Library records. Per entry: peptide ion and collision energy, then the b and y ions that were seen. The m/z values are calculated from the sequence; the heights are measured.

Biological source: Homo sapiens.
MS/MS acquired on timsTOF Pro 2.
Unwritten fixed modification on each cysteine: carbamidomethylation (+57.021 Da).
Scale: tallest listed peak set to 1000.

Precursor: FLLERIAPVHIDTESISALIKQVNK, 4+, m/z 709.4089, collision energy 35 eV
261.156 [548] y2
360.224 [442] y3
365.235 [623] y6++
457.295 [467] y8++
488.283 [317] y4
500.811 [623] y9++
588.848 [1000] b10++
616.378 [101] y5
659.388 [457] b5
702.904 [377] b12++
715.914 [357] y13++
729.462 [502] y6
773.428 [759] y14++
829.970 [482] y15++
842.546 [427] y7
843.509 [432] b7
861.465 [588] b15++
898.499 [633] y16++
913.583 [814] y8
918.007 [332] b16++
948.033 [251] y17++
961.523 [417] b17++
997.041 [437] b18++
1000.615 [332] y9
1039.630 [55] b9
1053.583 [603] b19++
1174.173 [744] b21++
1176.689 [261] b10

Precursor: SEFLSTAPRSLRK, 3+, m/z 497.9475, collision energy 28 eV
217.082 [197] b2
364.150 [131] b3
414.264 [201] y7++
464.788 [43] y8++
477.234 [35] b4
508.304 [450] y9++
564.846 [396] y10++
638.380 [1000] y11++
702.902 [57] y12++
756.484 [124] y6
827.521 [106] y7
1015.601 [147] y9

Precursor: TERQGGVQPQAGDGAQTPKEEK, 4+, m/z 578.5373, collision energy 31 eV
276.155 [252] y2
366.200 [595] y6++
387.199 [299] b3
405.198 [260] y3
494.259 [283] y9++
551.772 [599] y10++
580.283 [390] y11++
615.802 [441] y12++
629.300 [161] b6
630.346 [374] y5
679.831 [394] y13++
728.357 [445] y14++
728.369 [1000] b7
731.393 [500] y6
856.427 [374] b8
930.489 [461] y8
987.511 [272] y9
1102.537 [465] y10
1230.596 [260] y12

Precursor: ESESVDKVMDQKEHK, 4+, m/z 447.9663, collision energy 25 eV
284.172 [828] y2
335.188 [902] y5++
392.701 [948] y6++
413.214 [604] y3
458.221 [621] y7++
503.232 [149] b9++
507.755 [247] y8++
541.309 [448] y4
571.803 [661] y9++
629.316 [552] y10++
669.368 [747] y5
678.851 [1000] y11++
775.347 [443] b7
784.395 [368] y6
915.435 [402] y7
1014.504 [264] y8

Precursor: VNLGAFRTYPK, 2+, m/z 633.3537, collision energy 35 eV
214.119 [125] b2
244.166 [368] y2
327.203 [337] b3
384.224 [386] b4
407.229 [332] y3
508.277 [243] y4
602.330 [191] b6
664.378 [285] y5
758.431 [188] b7
811.446 [238] y6
859.478 [214] b8
882.483 [183] y7
939.505 [1000] y8
1022.542 [420] b9
1052.589 [313] y9
1166.632 [99] y10